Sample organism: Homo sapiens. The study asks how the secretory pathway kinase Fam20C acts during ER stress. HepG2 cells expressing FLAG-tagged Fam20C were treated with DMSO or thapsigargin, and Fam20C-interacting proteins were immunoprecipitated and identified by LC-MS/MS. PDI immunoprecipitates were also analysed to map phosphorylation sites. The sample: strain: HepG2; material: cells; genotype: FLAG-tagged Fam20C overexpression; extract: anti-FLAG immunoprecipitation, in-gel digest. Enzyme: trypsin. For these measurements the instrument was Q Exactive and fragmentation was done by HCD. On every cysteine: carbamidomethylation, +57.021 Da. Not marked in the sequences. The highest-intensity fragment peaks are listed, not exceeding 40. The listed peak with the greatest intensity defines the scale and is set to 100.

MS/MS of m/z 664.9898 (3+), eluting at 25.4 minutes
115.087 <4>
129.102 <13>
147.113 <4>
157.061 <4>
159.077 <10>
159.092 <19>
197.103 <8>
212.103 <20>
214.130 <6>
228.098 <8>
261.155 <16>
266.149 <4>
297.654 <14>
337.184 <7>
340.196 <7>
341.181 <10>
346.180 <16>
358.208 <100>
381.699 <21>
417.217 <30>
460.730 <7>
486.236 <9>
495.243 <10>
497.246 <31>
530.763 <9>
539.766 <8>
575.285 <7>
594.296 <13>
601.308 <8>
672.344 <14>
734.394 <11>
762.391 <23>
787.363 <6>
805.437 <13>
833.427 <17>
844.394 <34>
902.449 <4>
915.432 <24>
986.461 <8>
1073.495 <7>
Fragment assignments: 147.113: y1+ | 261.155: y2+ | 358.208: y3+ | 601.308: y5+ | 672.344: y6+ | 844.394: y8+ | 915.432: y9+ | 986.461: y10+ | 1073.495: y11+ | 214.130: b2+ | 497.246: b5+ | 594.296: b6+ | 297.654: b6++ | 346.180: b7++ | 762.391: b8+ | 381.699: b8++ | 833.427: b9+ | 417.217: b9++ | 460.730: b10++ | 539.766: b12++ | 575.285: b13++ | 129.102: y1-H2O+ | 340.196: y3-H2O+ | 341.181: y3-NH3+ | 197.103: b2-NH3+ | 902.449: b10-H2O+ | 495.243: b11-H2O++ | 530.763: b12-H2O++ | 734.394: a8+ | 159.077: AS internal | 212.103: PN internal | 266.149: PPA internal | 337.184: PPAA internal | 159.092: immonium W
Peptide: GRPGEPPAASSAAGDAGWPNK (very strong)
Mods: none | Molecular formula: C85H129N27O29 | Bonds covered: 15 of 20 | Protein: Extracellular serine/threonine protein kinase FAM20C (FAM20C, Q8IXL6) | Position in protein: 65-85 | Measured neutral mass: 1991.948 Da